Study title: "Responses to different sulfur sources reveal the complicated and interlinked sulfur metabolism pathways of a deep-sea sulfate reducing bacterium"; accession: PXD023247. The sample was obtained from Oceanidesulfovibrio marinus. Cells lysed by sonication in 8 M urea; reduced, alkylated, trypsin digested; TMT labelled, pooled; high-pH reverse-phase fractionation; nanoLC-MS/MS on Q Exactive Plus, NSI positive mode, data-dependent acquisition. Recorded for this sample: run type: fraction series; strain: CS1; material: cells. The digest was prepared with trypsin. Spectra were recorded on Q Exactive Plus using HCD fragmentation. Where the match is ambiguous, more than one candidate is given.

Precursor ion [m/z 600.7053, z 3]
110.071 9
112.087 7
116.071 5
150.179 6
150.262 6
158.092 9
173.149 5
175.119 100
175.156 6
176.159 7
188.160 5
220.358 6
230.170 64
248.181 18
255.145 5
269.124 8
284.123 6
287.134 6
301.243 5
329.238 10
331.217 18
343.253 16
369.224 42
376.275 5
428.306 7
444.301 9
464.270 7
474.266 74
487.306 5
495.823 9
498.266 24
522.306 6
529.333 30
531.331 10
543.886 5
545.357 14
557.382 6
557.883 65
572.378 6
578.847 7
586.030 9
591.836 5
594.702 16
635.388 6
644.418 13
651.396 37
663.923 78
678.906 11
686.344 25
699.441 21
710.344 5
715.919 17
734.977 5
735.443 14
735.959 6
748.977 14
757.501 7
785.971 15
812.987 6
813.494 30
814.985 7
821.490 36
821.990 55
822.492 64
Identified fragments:
* 175.119 = y1
* 474.266 = y4
* 686.344 = y6
* 522.306 = y7(2+)
* 578.847 = y8(2+)
* 635.388 = y9(2+)
* 678.906 = y10(2+)
* 735.443 = y11(2+)
* 331.217 = b1
* 444.301 = b2
* 531.331 = b3
* 644.418 = b4
* 757.501 = b5
* 557.883 = b6(2+)
* 663.923 = b8(2+)
* 699.441 = b9(2+)
* 748.977 = b10(2+)
* 813.494 = b11(2+)
* 158.092 = y1-NH3
* 287.134 = y2-NH3
* 594.702 = precursor-H2O(3+)
* 284.123 = internal PDA
* 112.087 = Imm-R-NH3
* 230.170 = tag ion
Rank 1: (+229.16)-TLSIIK(+229.16)PDAVER
How sure: 99%
Modified residues: a TMT 6/10/11-plex tag on the N-terminus and a TMT 6/10/11-plex tag on K6
Formula: C75[13C]8H144N18[15N]2O23
Matched intensity: 53%
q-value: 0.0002
Protein's organism: Oceanidesulfovibrio marinus
Residues the ladder does not order: P7-D8